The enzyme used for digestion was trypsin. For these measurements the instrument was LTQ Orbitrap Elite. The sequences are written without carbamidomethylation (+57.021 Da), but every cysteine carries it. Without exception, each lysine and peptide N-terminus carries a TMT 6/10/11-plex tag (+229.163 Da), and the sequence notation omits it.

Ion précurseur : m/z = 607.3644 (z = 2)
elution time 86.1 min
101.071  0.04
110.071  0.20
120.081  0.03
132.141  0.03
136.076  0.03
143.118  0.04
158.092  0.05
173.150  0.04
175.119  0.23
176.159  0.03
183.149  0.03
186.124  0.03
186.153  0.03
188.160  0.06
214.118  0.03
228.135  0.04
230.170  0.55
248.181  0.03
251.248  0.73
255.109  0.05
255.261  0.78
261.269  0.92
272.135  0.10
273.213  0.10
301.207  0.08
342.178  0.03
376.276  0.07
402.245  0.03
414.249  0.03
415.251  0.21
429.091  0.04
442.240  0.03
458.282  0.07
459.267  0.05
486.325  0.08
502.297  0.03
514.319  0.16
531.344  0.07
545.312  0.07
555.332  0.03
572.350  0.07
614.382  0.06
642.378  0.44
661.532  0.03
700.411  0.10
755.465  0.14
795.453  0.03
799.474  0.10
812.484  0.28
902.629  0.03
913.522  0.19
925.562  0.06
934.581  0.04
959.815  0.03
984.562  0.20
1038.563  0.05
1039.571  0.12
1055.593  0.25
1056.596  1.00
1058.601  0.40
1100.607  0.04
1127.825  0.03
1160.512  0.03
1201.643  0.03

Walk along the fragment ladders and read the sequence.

The precursor appears at m/z 607.3644 with charge 2+; its neutral mass is 1212.714 Da.

The y ladder begins at 19.018 (water plus a proton) and is read from the C-terminus:
y1 175.119: +156.101 = R
y3 402.245: +227.126 = perhaps A + R, or L/I + N, or Q + V (order unknown)
y4 459.267: +57.022 = G
y5 572.350: +113.083 = L/I
y6 700.411: +128.061 = Q
y7 799.474: +99.063 = V
y8 913.522: +114.048 = N
Between the last y ion and the whole peptide (MH+): 300.20 = A with the terminal +229.16

b series, reading in from the N-terminus, initial value a proton (1.007):
b1 301.207: +300.200 = A with the terminal +229.16
b2 415.251: +114.044 = N
b3 514.319: +99.068 = V
b4 642.378: +128.059 = Q
b5 755.465: +113.087 = L/I
b6 812.484: +57.019 = G
b7 925.562: +113.078 = L/I
From the final b ion to the whole peptide (MH+ minus water): 270.15 = perhaps N + R (order unknown)

The complement of y 175.119 lies 114.05 from b 925.562: N

The spectrum matches ANVQLGLNR, whose calculated mass is 1212.714 Da. Note that the steps do not separate L from I.

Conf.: confident
Interpreted peaks: 101.07: imm. Q; 158.09: y1-NH3; 175.12: y1; 230.17: intact tag; 272.14: y2-NH3; 273.21: a1; 301.21: b1; 342.18: NVQ internal; 402.25: y3; 415.25: b2; 442.24: y4-NH3; 459.27: y4; 486.33: a3; 514.32: b3; 572.35: y5; 614.38: a4; 642.38: b4; 700.41: y6; 755.47: b5; 795.45: b6-NH3; 799.47: y7; 812.48: b6; 913.52: y8; 925.56: b7